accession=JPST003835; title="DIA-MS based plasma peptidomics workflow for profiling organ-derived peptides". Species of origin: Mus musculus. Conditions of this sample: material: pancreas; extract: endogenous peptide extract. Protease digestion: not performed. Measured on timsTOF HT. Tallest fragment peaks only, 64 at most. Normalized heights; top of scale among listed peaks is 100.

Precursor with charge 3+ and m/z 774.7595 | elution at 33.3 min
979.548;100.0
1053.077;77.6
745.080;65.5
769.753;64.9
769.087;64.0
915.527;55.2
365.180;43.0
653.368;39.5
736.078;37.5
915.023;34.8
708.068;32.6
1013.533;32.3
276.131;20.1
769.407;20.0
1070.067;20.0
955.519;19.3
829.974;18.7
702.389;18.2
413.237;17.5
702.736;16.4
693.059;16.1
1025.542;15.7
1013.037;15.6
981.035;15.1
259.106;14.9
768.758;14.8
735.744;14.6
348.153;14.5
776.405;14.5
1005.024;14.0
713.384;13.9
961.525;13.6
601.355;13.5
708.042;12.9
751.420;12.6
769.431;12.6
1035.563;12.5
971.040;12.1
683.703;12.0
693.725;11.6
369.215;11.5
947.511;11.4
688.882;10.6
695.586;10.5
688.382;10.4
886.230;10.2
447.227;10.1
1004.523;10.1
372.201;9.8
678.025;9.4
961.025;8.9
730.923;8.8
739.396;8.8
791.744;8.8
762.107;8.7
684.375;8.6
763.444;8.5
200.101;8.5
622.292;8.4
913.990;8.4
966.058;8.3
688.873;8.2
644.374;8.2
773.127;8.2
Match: ALLDGKNVNAGGHKLGLGLEFQA (90%)
Molecular formula: C103H168N30O31
Calculated monoisotopic mass: 2321.2492 Da
Mass error: +3.2 ppm
Matched intensity: 47%
Bond coverage: 8 of 22
Source protein: Non-selective voltage-gated ion channel VDAC1 (Vdac1, Q60932)
Residues: 274-296
Protein's organism: Mus musculus
Precursor neutral mass: 2321.257 Da
Fragment assignments: 365.180 = y3+ +FQA | 947.511 = y9+ | 955.519 = y19++ | 1013.037 = y20++ +D | 713.384 = y21+++ +L | 413.237 = b4+ | 688.382 = b14++ | 829.974 = b17++ +LGL | 915.023 = b19++ +GL | 979.548 = b20++ +E | 1053.077 = b21++ +F | 348.153 = y3-NH3+ | 1004.523 = y20-NH3++ | 1035.563 = b11-H2O+ | 971.040 = b20-NH3++ | 768.758 = precursor-H2O+++ | 769.087 = precursor-NH3+++ | 447.227 = internal GLEF | 688.882 = b14++ 13C | 915.527 = b19++ 13C | 1005.024 = y20-NH3++ 13C | 1013.533 = y20++ 13C